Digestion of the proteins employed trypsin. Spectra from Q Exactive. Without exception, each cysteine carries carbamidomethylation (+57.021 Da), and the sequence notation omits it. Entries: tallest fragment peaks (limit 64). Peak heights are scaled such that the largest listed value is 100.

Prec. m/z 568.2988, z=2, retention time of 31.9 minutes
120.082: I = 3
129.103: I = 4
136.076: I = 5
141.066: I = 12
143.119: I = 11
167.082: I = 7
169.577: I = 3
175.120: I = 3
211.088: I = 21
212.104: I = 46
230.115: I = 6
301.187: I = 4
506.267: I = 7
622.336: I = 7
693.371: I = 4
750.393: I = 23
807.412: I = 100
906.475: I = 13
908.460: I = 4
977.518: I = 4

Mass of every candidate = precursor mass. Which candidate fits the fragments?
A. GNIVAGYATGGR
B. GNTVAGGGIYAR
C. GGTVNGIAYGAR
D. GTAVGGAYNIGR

Candidate D. Matched b and y ions stand at 1 for A, 2 for B, 1 for C and 8 for D.

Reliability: confident
Fragment matches: 136.076 Imm-Y, 141.066 b2-H2O, 175.120 y1, 212.104 b3-H2O, 230.115 b3, 622.336 y5, 693.371 y6, 750.393 y7, 807.412 y8, 906.475 y9, 977.518 y10